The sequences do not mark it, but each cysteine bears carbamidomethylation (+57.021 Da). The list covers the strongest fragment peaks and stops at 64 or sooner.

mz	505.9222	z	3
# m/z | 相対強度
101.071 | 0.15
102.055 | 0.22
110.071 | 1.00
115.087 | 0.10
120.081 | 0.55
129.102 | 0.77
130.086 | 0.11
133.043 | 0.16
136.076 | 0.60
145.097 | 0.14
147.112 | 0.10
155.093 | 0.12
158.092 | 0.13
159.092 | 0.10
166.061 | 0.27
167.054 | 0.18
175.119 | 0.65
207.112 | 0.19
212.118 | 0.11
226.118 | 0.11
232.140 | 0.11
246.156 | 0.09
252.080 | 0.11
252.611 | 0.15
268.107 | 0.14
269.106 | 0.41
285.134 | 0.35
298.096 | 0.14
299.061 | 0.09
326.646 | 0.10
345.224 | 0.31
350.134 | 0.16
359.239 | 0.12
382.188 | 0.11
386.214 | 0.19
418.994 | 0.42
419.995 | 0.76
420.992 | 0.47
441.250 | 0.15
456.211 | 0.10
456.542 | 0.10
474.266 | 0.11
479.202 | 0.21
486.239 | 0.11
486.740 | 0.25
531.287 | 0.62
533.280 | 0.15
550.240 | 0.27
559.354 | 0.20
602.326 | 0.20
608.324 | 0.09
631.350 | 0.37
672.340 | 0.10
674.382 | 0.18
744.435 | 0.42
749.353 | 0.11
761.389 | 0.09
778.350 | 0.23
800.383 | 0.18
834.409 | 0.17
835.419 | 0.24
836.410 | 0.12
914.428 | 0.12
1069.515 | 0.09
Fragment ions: {"101.071": "imm. Q", "102.055": "imm. E", "145.097": "a2", "158.092": "y1-NH3", "175.119": "y1", "232.140": "y2", "345.224": "y3", "474.266": "y4", "531.287": "y5", "602.326": "y6", "672.340": "y12(2+)", "800.383": "b7", "914.428": "b8"}
Candidate: ATQRDLDNAGELGR
Confidence in the match: 0.99
Alternative assignments: none
Elemental formula: C60H102N22O24 | Mass error: +0.7 ppm | Intensity explained: 20% | Bond coverage: 8 of 13 | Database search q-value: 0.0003 | From protein: DNA-directed RNA polymerase I subunit RPA1 (POLR1A, O95602) | Protein positions: 1372-1385 | Precursor neutral mass: 1514.745 Da

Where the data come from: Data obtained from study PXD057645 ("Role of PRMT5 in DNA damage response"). The sample was sourced from Homo sapiens. Sample conditions: treatment: untreated. Proteins were proteolysed with trypsin. Setup: Orbitrap Exploris 240, HCD.